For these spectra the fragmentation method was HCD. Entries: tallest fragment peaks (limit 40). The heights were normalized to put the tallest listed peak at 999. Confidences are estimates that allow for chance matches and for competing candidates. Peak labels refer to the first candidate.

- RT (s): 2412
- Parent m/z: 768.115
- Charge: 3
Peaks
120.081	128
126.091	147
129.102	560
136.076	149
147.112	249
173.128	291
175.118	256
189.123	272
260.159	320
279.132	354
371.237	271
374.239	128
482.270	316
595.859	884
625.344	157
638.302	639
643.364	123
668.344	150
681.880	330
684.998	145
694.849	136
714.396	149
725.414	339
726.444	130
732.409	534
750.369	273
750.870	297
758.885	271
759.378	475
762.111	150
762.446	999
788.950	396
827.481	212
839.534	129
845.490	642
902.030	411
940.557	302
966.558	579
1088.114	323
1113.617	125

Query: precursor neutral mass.
2301.323 Da, where the mass equals 3 times (m/z − 1.00728).

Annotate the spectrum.
- y1, 175.118
- b4, 371.237
- b5-H2O, 482.270
- y11++, 595.859
- b12++, 625.344
- y6, 643.364
- b13++, 681.880
- y7, 714.396
- y21+++, 725.414
- b7, 726.444
- y14++, 732.409
- precursor-H2O+++, 762.111
- precursor-NH3+++, 762.446
- y15++, 788.950
- y8, 827.481
- b8, 839.534
- y16++, 845.490
- y17++, 902.030
- y9, 940.557
- y18++, 966.558

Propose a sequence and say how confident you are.
KGGKEILLSADHIIIATGGRPR
How sure: firm, 99%